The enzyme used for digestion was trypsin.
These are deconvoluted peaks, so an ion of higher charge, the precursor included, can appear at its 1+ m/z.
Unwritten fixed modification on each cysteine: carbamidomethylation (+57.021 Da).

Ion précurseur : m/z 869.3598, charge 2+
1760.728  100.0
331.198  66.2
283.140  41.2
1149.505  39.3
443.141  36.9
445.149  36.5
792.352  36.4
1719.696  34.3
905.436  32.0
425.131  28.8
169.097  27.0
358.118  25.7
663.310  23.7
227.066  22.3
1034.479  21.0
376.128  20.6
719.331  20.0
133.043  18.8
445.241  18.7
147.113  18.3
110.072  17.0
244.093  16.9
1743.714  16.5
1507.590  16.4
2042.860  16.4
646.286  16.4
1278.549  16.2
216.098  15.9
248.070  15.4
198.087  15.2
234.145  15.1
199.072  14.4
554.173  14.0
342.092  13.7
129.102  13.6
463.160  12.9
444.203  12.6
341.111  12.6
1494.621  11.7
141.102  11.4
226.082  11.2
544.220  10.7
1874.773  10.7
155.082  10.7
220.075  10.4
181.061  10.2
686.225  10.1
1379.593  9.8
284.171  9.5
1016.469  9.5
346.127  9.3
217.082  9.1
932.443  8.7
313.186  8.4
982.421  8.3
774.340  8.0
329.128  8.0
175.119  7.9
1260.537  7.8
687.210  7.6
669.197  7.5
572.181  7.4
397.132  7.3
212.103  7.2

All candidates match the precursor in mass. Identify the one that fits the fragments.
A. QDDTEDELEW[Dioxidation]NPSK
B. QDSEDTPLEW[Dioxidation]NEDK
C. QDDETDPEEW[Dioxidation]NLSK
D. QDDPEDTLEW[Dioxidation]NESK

Choice A, QDDTEDELEW[Dioxidation]NPSK. b and y ions that find a matching peak: 13 for A, 4 for B, 7 for C and 5 for D.

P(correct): 90%
Explained peaks: 147.11 (y1), 234.15 (y2), 331.20 (y3), 445.24 (y4), 663.31 (y5), 792.35 (y6), 905.44 (y7), 1034.48 (y8), 1149.51 (y9), 1278.55 (y10), 1379.59 (y11), 1494.62 (y12), 244.09 (b2), 129.10 (y1-H2O), 313.19 (y3-H2O), 646.29 (y5-NH3), 774.34 (y6-H2O), 1016.47 (y8-H2O), 1260.54 (y10-H2O), 226.08 (b2-H2O), 227.07 (b2-NH3), 341.11 (b3-H2O), 342.09 (b3-NH3), 443.14 (b4-NH3), 572.18 (b5-NH3), 686.23 (b6-H2O), 687.21 (b6-NH3), 216.10 (a2), 199.07 (DT-H2O internal), 212.10 (NP internal), 217.08 (DT internal), 346.13 (DTE internal)